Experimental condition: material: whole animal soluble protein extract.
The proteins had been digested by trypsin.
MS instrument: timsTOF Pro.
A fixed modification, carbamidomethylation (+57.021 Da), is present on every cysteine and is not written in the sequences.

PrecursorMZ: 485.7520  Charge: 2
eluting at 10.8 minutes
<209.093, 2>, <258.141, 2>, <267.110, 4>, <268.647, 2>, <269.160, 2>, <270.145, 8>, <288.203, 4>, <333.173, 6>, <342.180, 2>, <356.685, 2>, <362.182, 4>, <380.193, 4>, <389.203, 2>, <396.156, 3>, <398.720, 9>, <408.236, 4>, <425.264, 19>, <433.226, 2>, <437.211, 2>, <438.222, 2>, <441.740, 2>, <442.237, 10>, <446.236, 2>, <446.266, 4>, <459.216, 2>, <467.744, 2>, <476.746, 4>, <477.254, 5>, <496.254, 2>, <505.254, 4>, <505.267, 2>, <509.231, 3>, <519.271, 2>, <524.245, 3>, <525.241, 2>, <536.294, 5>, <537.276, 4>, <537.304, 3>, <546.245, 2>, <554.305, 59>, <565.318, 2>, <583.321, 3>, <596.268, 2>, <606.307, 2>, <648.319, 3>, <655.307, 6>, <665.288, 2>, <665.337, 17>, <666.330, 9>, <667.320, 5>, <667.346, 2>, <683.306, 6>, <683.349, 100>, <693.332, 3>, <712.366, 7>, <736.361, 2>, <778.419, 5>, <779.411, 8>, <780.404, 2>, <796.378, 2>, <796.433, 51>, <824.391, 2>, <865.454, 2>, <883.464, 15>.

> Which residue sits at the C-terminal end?
R, that is, arginine.

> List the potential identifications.
SSLEEHIR 99%

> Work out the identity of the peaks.
| m/z | ion |
|---|---|
| 288.203 | y2 |
| 425.264 | y3 |
| 554.305 | y4 |
| 683.349 | y5 |
| 342.180 | y5^2 |
| 796.433 | y6 |
| 398.720 | y6^2 |
| 883.464 | y7 |
| 442.237 | y7^2 |
| 546.245 | b5 |
| 683.306 | b6 |
| 796.378 | b7 |
| 408.236 | y3-NH3 |
| 536.294 | y4-H2O |
| 537.276 | y4-NH3 |
| 268.647 | y4-H2O^2 |
| 665.337 | y5-H2O |
| 666.330 | y5-NH3 |
| 333.173 | y5-H2O^2 |
| 778.419 | y6-H2O |
| 779.411 | y6-NH3 |
| 865.454 | y7-H2O |
| 433.226 | y7-H2O^2 |
| 270.145 | b3-H2O |
| 665.288 | b6-H2O |
| 655.307 | a6 |
| 476.746 | precursor-H2O^2 |
| 267.110 | internal-EH |
| 362.182 | internal-EHI-H2O |
| 380.193 | internal-EHI |
| 396.156 | internal-EEH |

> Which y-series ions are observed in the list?
y2, y3, y4, y5, y6 and y7.

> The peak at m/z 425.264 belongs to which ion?
The peak at m/z 425.264 belongs to y3, i.e. the last 3 residues (HIR), charge 1+.

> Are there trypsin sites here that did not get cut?
The peptide contains none.

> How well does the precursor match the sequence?
A theoretical m/z of 485.7513 puts the error at +1.5 ppm.